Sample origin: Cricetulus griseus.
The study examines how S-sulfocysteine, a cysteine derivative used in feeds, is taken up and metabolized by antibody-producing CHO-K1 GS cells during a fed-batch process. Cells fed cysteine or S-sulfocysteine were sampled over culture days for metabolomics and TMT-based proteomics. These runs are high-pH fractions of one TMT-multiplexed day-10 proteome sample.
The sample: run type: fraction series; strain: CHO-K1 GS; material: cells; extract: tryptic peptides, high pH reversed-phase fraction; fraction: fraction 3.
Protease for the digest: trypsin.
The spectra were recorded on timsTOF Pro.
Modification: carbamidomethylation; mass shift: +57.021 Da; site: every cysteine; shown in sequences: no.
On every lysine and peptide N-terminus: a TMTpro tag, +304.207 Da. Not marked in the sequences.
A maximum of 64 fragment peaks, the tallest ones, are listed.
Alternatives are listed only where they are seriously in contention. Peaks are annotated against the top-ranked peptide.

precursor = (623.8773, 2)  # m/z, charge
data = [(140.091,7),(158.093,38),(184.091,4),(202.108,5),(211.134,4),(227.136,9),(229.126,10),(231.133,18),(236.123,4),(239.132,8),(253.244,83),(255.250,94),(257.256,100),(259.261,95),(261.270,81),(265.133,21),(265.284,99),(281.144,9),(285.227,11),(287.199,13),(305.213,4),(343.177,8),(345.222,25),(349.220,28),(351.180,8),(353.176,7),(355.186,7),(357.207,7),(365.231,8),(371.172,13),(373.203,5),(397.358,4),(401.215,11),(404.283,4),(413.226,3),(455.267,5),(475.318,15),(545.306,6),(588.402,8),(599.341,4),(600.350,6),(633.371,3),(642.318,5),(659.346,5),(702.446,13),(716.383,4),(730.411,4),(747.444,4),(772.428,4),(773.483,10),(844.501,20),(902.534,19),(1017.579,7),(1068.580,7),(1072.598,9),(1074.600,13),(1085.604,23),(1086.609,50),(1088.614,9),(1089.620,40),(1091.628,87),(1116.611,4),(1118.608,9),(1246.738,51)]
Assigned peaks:
  158.093 y1-NH3+
  229.126 y2-NH3+
  305.213 tag ion
  345.222 y3+
  475.318 b2+
  545.306 y5+
  588.402 b3+
  642.318 y6-NH3+
  659.346 y6+
  702.446 b4+
  772.428 y7+
  773.483 b5+
  902.534 b6+
  1246.738 prec+
Sequences that fit:
- GLLNAEVAR [good, 90%]
PTMs: only the fixed ones; Elemental formula: C48[13C]7H96N14[15N]2O16; Calculated mass: 1245.7366 Da; Precursor mass error: +2.8 ppm; Intensity explained: 16%; Bond coverage: 5 of 8; Measured neutral mass: 1245.740 Da